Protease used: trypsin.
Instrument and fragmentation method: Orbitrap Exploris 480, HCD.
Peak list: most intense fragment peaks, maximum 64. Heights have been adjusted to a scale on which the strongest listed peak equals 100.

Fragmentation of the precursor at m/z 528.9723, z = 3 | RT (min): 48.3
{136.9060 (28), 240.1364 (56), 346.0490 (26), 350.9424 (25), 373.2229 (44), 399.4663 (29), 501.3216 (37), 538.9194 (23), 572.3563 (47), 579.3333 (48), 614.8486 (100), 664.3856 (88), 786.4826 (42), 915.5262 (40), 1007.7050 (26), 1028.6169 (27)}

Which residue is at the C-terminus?
Arginine, R.

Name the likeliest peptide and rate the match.
ASVVAELETLAKPTR (confidence 99%)

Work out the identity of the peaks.
373.2229: y3 | 501.3216: y4 | 572.3563: y5 | 786.4826: y7 | 915.5262: y8 | 1028.6169: y9 | 579.3333: y10²⁺ | 614.8486: y11²⁺ | 664.3856: y12²⁺ | 240.1364: b3-H2O

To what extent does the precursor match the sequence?
Calculation gives m/z 528.9700, hence an error of +4.3 ppm.

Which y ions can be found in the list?
y3, y4, y5, y7, y8, y9, y10, y11 and y12.

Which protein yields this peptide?
Chaperonin GroEL (groL, A0A4V0YRB5, Solidesulfovibrio carbinolicus), residues 125 to 139.

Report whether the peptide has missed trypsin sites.
No site was missed.